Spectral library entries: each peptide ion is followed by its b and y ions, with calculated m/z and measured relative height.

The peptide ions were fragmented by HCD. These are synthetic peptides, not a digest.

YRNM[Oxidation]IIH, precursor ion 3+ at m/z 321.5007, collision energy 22
156.077 100 y1
217.611 2 b3 2+
265.144 10 y4 2+
269.161 63 y2
291.129 25 b4 2+
320.172 25 b2
322.165 24 y5 2+
382.245 36 y3
400.216 95 y6 2+
434.215 79 b3
529.280 4 y4
581.250 20 b4
643.323 4 y5
694.334 3 b5

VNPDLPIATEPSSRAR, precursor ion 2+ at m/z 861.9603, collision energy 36
175.119 14 y1
214.119 32 b2
246.156 5 y2
426.198 8 b4
487.754 3 y9 2+
539.282 3 b5
592.823 41 y11 2+
649.365 100 y12 2+
673.374 28 y6
706.878 3 y13 2+
755.405 38 y14 2+
802.417 2 y7
812.426 6 y15 2+
903.464 13 y8
974.501 13 y9
1087.585 3 y10
1184.638 34 y11
1297.722 3 y12

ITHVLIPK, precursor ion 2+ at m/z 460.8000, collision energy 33
147.113 66 y1
215.139 25 b2
244.166 100 y2
352.198 37 b3
353.734 63 y6 2+
357.250 33 y3
451.266 34 b4
470.334 12 y4
564.350 29 b5
569.402 9 y5
706.461 19 y6

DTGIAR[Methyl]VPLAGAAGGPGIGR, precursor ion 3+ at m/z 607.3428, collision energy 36
175.119 6 y1
217.082 9 b2
232.140 7 y2
250.153 16 y5 2+
274.103 6 b3
278.664 4 y6 2+
342.693 2 y8 2+
345.224 3 y3
364.208 2 b7 2+
387.187 2 b4
402.246 8 y4
412.735 6 b8 2+
458.225 1 b5
469.277 3 b9 2+
499.299 26 y5
504.795 4 b10 2+
533.306 16 b11 2+
547.309 2 y13 2+
556.320 26 y6
568.825 5 b12 2+
613.342 100 y7
628.341 8 b6
681.902 4 y15 2+
684.379 50 y8
717.420 27 y16 2+
727.410 15 b7
755.416 10 y9
773.962 6 y17 2+
802.473 32 y18 2+
812.437 31 y10
883.474 18 y11
937.547 11 b9
996.559 3 y12
1008.584 9 b10
1065.605 17 b11
1093.611 6 y13
1136.642 8 b12
1192.680 2 y14
1321.722 2 b15

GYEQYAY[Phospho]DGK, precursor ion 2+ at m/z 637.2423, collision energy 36
147.113 22 y1
204.134 73 y2
221.092 62 b2
319.161 50 y3
350.135 18 b3
398.649 4 y6 2+
562.191 75 y4
633.228 100 y5
796.291 95 y6
1053.392 10 y8

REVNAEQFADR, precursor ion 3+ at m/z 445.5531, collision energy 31
175.119 62 y1
181.095 1 y3 2+
250.135 7 b4 2+
254.629 7 y4 2+
285.653 9 b5 2+
286.151 17 b2
290.146 18 y2
318.659 2 y5 2+
350.175 4 b6 2+
361.183 61 y3
385.219 31 b3
499.262 85 b4
508.251 100 y4
570.299 99 b5
636.310 69 y5
699.342 45 b6
765.353 7 y6
827.401 15 b7

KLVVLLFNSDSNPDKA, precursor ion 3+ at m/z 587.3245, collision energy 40
215.618 5 y4 2+
218.150 43 y2
242.186 10 b2
333.177 17 y3
341.255 24 b3
430.230 100 y4
440.323 32 b4
544.273 11 y5
553.407 76 b5
631.305 25 y6
666.491 58 b6
746.332 13 y7
813.560 12 b7
833.364 20 y8
947.406 14 y9
1094.475 4 y10

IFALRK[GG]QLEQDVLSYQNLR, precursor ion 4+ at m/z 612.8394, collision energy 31
175.119 8 y1
261.160 17 b2
265.656 2 y4 2+
288.203 4 y2
332.197 8 b3
347.188 9 y5 2+
390.704 5 y6 2+
402.246 21 y3
447.246 4 y7 2+
486.268 3 b11 3+
530.305 45 y4
542.835 3 b8 2+
601.382 4 b5
607.356 6 b9 2+
671.385 8 b10 2+
693.368 37 y5
706.387 2 y16 3+
728.899 49 b11 2+
778.433 29 b12 2+
780.400 100 y6
834.975 5 b13 2+
878.491 3 b14 2+
893.484 35 y7
971.578 5 b7
1084.663 6 b8
1213.705 3 b9

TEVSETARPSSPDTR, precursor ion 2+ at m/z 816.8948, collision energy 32
175.119 5 y1
231.098 6 b2
276.167 100 y2
330.166 1 b3
488.246 1 y4
544.278 2 y10 2+
701.850 5 y13 2+
759.363 6 y7
874.427 4 b8
1357.623 46 b13

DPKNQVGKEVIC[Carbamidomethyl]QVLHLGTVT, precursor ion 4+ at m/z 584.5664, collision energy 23
120.066 95 y1
219.134 7 y2
341.680 1 b6 2+
456.903 3 b12 3+
490.287 1 y5
499.589 2 b13 3+
532.612 2 b14 3+
548.293 6 b10 2+
570.307 3 b15 3+
583.283 1 b5
584.994 15 y16 3+
604.835 10 b11 2+
615.993 5 b16 3+
627.346 2 y6
653.688 3 b17 3+
672.695 9 b18 3+
682.352 2 b6
684.851 5 b12 2+
706.377 100 b19 3+
739.400 11 b20 3+
740.430 9 y7
748.880 8 b13 2+
798.414 2 b14 2+
827.453 2 y15 2+
839.499 3 y8
854.956 1 b15 2+
923.486 1 b16 2+
967.557 1 y9
1008.538 2 b18 2+
1059.062 15 b19 2+